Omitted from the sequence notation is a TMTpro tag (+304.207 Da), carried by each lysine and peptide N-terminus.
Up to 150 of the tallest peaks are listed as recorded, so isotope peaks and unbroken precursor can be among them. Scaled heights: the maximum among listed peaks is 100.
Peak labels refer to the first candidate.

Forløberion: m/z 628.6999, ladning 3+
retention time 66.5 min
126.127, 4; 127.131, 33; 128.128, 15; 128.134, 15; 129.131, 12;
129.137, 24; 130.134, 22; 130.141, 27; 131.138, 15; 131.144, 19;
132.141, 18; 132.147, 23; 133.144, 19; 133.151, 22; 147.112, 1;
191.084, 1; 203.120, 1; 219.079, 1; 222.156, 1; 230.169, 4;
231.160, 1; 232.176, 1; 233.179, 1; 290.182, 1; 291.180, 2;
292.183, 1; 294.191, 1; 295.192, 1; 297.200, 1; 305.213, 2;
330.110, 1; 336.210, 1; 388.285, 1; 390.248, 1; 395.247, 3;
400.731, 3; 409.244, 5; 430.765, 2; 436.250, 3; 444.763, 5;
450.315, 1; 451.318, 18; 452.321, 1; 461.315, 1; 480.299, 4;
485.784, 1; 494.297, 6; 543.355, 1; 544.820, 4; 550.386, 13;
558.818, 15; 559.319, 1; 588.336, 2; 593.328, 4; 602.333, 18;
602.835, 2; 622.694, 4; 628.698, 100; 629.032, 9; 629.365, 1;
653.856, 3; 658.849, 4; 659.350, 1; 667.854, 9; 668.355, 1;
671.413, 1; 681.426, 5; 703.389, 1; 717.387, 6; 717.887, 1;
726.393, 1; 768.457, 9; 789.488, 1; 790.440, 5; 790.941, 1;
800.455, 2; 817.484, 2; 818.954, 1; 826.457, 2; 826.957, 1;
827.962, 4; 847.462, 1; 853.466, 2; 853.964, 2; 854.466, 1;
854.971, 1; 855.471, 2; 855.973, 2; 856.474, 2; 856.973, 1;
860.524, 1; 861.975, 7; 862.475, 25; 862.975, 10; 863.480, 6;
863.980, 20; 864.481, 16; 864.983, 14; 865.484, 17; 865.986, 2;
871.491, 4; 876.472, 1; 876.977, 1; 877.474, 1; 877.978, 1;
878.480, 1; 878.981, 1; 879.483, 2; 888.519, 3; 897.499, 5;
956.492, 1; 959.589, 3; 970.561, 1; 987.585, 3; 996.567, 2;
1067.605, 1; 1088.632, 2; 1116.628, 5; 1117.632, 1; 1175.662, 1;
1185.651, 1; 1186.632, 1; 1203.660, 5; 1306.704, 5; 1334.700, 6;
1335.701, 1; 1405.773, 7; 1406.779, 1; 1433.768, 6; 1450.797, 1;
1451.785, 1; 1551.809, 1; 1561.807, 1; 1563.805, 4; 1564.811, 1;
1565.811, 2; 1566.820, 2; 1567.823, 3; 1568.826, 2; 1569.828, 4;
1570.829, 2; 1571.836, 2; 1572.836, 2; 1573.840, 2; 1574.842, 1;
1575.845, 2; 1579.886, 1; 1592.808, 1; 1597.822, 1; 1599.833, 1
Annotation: 451.318: y1; 550.386: y2; 681.426: y3; 768.457: y4; 897.499: y5; 996.567: y6; 1067.605: y7; 461.315: b1; 231.160: b1^2; 817.484: b4; 409.244: b4^2; 888.519: b5; 444.763: b5^2; 987.585: b6; 494.297: b6^2; 1116.628: b7; 558.818: b7^2; 1203.660: b8; 602.333: b8^2; 1334.700: b9; 667.854: b9^2; 1433.768: b10; 717.387: b10^2; 879.483: y5-H2O; 1306.704: y9-H2O; 653.856: y9-H2O^2; 1405.773: y10-H2O; 703.389: y10-H2O^2; 543.355: b2-NH3; 671.413: b3-NH3; 336.210: b3-NH3^2; 800.455: b4-NH3; 400.731: b4-NH3^2; 871.491: b5-NH3; 436.250: b5-NH3^2; 970.561: b6-NH3; 485.784: b6-NH3^2; 1185.651: b8-H2O; 1186.632: b8-NH3; 593.328: b8-H2O^2; 658.849: b9-H2O^2; 789.488: a4; 860.524: a5; 959.589: a6; 1088.632: a7; 1175.662: a8; 622.694: p-H2O^3; 628.698: p^3; 191.084: int SM-CO; 219.079: int SM; 305.213: cleaved tag; 126.127: reporter ion; 127.131: reporter ion; 128.128: reporter ion; 128.134: reporter ion; 129.131: reporter ion; 129.137: reporter ion; 130.134: reporter ion; 130.141: reporter ion; 131.138: reporter ion; 131.144: reporter ion; 132.141: reporter ion; 132.147: reporter ion; 133.144: reporter ion; 133.151: reporter ion; 452.321: y1 iso1; 559.319: b7^2 iso1; 602.835: b8^2 iso1; 629.032: p^3 iso1; 629.365: p^3 iso2; 659.350: b9-H2O^2 iso1; 668.355: b9^2 iso1; 717.887: b10^2 iso1; 1117.632: b7 iso1; 1335.701: b9 iso1; 1406.779: y10-H2O iso1
Possible sequences:
1. RVQEAVESMVK [very strong]
Modified residues: only the fixed ones
Calculated mass: 1883.0796 Da
Share of listed intensity explained: 73%
Bond coverage: 8 of 10
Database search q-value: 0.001
Observed mass: 1883.078 Da
Specificity: one end was not made by the enzyme
Order taken from the database: V2-E4

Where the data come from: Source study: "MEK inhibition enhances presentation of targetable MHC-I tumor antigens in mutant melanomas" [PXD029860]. The sample derives from Homo sapiens. Recorded for this sample: strain: SK-MEL-5; material: melanoma cells. The proteins had been digested by trypsin. Fragmentation by HCD; spectra measured on Orbitrap Exploris 480.